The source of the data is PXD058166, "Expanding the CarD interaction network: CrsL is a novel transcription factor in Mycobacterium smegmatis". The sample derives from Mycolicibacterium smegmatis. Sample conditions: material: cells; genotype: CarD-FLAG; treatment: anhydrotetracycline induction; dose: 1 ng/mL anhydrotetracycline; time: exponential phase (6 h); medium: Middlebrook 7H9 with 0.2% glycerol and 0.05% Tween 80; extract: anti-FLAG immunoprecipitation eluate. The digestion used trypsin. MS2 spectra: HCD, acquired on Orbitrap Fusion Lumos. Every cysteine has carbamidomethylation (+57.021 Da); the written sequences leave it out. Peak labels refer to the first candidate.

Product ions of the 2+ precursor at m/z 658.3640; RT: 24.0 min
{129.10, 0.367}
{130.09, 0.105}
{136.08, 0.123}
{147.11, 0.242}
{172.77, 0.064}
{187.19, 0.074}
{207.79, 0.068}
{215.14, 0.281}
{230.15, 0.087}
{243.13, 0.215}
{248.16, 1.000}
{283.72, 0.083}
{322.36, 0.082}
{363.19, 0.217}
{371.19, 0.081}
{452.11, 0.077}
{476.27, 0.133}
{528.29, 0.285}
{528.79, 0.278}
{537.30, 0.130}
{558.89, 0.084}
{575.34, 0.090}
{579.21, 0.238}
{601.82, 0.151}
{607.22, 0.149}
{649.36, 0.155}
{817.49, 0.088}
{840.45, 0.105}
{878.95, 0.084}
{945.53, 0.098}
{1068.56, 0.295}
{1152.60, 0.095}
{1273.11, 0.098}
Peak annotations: y1 +K at 147.11, y2 +T at 248.16, y3 +D at 363.19, y4 +L at 476.27, y5 +V at 575.34, y8 +QNK at 945.53, y9^2 +Q at 537.30, y10^2 +E at 601.82, b2 +LE at 243.13, b3 +Q at 371.19, b7 at 840.45, b9 +LD at 1068.56, y1-18 at 129.10, y1-17 at 130.09, y2-18 at 230.15, y9-18^2 at 528.29, y9-17^2 at 528.79, b10-17 at 1152.60, a2 at 215.14, prec-18^2 at 649.36
Best hit: LEQQNKVLDTK - secure
Molecular formula: C56H98N16O20
Error: -0.7 ppm
Stretches of unproven order: Q4-K6